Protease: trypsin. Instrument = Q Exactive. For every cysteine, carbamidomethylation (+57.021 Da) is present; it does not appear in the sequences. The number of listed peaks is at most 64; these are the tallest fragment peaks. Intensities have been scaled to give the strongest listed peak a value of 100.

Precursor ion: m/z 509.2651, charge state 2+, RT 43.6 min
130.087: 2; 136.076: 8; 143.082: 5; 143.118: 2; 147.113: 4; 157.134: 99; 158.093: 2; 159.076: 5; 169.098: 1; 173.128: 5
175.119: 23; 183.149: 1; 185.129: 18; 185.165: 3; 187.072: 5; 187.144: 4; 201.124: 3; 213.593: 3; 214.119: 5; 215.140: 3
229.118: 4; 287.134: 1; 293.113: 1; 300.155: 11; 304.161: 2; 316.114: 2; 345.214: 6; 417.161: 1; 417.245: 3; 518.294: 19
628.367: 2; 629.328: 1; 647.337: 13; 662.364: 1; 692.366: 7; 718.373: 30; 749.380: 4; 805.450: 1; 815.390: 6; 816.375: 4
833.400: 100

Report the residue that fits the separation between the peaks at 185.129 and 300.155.
Gap of 115.026 observed, consistent with residue mass 115.027 for aspartate (D).

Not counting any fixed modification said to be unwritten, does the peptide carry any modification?
No, nothing to report.

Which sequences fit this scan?
AIDAETLER
Match probability: 0.99

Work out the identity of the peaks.
175.119 y1
304.161 y2
417.245 y3
518.294 y4
647.337 y5
718.373 y6
833.400 y7
185.129 b2
300.155 b3
158.093 y1-NH3
287.134 y2-NH3
629.328 y5-H2O
815.390 y7-H2O
816.375 y7-NH3
157.134 a2
159.076 int(DA-CO)
187.072 int(DA)
187.144 int(TL-CO)
201.124 int(ID-CO)
215.140 int(TL)
229.118 int(ID)
316.114 int(DAE)
417.161 int(DAET)

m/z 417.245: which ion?
That's y3 at m/z 417.245, in other words the last 3 residues (LER), charge 1+.

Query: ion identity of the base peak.
m/z 833.400 is identified as y7, representing the last 7 residues (DAETLER), charge 1+.

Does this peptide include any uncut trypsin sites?
Missed sites: 0.